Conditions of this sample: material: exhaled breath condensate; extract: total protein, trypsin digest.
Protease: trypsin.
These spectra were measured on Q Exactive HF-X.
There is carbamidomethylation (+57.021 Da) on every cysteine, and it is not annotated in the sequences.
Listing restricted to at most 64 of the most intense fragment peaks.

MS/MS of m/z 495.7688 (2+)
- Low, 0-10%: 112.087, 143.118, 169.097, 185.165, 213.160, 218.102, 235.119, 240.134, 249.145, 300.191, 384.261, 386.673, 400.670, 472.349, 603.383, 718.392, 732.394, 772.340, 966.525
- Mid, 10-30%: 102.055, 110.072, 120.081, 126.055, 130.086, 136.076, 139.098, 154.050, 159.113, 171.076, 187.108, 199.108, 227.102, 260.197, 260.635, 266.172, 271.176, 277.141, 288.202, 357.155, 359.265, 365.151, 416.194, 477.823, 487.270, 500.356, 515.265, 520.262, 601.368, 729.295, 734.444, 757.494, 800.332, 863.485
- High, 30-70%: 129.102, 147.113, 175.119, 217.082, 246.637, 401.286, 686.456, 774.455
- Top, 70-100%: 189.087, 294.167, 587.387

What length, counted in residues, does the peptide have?
Its length is 10 residues.

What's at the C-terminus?
That is lysine (K).

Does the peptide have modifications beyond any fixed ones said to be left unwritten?
The answer is no.

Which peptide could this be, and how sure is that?
SEGGGMLVLK
Confidence: 99%

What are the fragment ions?
147.113 → y1
260.197 → y2
359.265 → y3
472.349 → y4
774.455 → y8
217.082 → b2
129.102 → y1-H2O
130.086 → y1-NH3
189.087 → a2
102.055 → Imm-E